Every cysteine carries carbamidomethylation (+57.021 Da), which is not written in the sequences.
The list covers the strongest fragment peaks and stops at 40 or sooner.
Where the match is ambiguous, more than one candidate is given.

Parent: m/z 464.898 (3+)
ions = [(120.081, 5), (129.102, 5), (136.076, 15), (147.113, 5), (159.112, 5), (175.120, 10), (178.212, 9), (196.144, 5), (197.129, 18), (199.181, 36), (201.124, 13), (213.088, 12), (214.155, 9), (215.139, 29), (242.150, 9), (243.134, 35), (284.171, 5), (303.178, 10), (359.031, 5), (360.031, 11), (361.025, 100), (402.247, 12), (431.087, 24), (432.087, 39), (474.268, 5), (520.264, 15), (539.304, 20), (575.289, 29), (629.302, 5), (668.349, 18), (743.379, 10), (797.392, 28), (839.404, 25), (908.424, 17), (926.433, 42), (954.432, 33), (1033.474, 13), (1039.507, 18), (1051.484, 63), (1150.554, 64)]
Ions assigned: 1150.55 y9 | 1051.48 y8 | 243.13 b2 | 954.43 y7 | 215.14 a2 | 575.29 y4 | 839.40 y6 | 136.08 immonium Y | 1033.47 y8-H2O | 147.11 y1 | 129.10 y1-H2O | 284.17 y2
Putative peptide: LEVPDTYQYHK
Certainty: 99%
PTMs: none | Elemental formula: C64H93N15O20 | Calculated mass: 1391.6721 Da | Precursor neutral mass: 1391.672 Da | Residues whose order the peaks leave open: L1-E2, T6-Y7, Q8-Y9

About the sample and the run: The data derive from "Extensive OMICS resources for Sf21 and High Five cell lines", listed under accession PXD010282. Species in the dataset: Spodoptera frugiperda and Trichoplusia ni. Experimental condition: strain: High Five; material: cells; extract: tryptic peptides, high pH reversed-phase prefractionated; method: MaxQuant Andromeda peak list, HCD FTMS. Proteolysis was carried out with trypsin. Fragments with a clear isotope pattern were recalculated as singly charged ions.